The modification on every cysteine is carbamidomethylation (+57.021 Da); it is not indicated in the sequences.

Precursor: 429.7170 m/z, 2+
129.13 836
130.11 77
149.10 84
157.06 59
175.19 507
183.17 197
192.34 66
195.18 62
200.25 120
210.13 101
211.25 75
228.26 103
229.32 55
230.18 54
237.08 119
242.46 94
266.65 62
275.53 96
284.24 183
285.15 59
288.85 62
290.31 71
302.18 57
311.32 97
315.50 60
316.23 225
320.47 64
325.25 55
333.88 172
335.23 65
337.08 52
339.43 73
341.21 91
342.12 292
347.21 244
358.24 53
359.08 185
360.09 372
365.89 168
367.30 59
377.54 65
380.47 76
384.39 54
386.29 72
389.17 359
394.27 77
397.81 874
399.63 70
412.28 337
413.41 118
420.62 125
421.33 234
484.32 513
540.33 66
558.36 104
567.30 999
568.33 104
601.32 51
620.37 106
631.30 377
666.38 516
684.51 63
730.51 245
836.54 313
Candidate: KVM(+15.99)HGDR
Estimated confidence: 0.99
Mods: oxidation on M3
Share of listed intensity explained: 30%
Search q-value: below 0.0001
Residues whose order the peaks leave open: none
Assigned peaks: y1 (175.19) | y2 (290.31) | y3 (347.21) | y4 (484.32) | y5 (631.30) | y5++ (316.23) | y6 (730.51) | y6++ (365.89) | b2 (228.26) | b6 (684.51) | b2-H2O (210.13) | b3-NH3 (358.24) | b6-H2O (666.38) | a2 (200.25) | precursor-H2O++ (420.62)

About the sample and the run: This one is from Salmonella phage SPN3US. Digest: trypsin. Spectrometer: Orbitrap Fusion Lumos. MS2 resolution: low (0.5 m/z tolerance).